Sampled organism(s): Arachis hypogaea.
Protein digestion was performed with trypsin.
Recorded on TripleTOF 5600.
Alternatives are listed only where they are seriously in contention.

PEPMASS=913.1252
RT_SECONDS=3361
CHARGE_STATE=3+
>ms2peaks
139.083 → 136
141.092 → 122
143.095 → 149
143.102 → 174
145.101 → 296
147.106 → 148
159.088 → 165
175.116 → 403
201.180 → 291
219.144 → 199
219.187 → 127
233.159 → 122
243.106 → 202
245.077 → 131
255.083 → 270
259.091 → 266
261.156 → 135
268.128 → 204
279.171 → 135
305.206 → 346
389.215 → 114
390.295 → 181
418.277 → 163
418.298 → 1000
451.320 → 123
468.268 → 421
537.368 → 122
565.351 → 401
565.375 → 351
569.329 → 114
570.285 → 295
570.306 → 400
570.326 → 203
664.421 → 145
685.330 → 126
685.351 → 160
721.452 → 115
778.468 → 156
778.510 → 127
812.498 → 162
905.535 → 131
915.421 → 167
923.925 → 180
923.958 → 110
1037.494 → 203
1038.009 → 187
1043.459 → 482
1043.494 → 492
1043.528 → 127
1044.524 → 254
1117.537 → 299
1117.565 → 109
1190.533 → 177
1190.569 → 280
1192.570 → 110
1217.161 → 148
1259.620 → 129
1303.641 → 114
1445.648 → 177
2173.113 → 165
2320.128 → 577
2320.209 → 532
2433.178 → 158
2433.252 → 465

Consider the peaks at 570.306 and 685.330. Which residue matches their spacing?
Here the gap is 115.024, a match for aspartate (D) with its residue mass of 115.027.

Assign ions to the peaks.
y1 at 175.116 | a1 at 390.295 | b1 at 418.298 | a2 at 537.368 | b2 at 565.375 | y4 at 570.306 | b3 at 664.421 | y5 at 685.330 | b4 at 721.452 | b5 at 778.468 | y15-NH3^2 at 915.421 | y15^2 at 923.925 | y18^2 at 1037.494 | y8 at 1117.537 | y11-NH3 at 1445.648 | y20 at 2320.128

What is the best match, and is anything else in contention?
[+304.2054]-IFVGGIPSTVTEDEFRDFFTR, 99%

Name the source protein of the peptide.
RRM domain-containing protein (Ahy_B05g074493, A0A444YZC7), residues 2364 to 2384.

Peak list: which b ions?
b1, b2, b3, b4 and b5.